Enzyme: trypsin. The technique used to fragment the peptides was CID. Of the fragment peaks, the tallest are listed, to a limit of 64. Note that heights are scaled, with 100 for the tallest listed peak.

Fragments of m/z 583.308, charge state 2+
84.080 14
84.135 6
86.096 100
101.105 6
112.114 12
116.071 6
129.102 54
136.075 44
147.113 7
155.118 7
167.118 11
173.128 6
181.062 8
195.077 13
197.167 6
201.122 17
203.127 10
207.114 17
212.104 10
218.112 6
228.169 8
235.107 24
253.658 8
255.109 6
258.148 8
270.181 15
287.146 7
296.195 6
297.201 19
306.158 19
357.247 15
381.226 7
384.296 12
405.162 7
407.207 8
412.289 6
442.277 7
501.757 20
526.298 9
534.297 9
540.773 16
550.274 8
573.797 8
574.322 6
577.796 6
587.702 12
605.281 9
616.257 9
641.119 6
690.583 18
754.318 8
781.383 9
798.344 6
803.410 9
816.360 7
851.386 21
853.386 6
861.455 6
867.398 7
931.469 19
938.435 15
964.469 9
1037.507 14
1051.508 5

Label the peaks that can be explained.
84.080 (imm. K-NH3), 86.096 (imm. L/I), 228.169 (b2), 306.158 (y2), 384.296 (a4), 407.207 (y3), 412.289 (b4), 754.318 (y6), 867.398 (y7), 938.435 (y8), 1037.507 (y9)

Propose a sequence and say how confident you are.
KVALTDMTMR, probability 99%

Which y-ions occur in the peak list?
y2, y3, y6, y7, y8 and y9.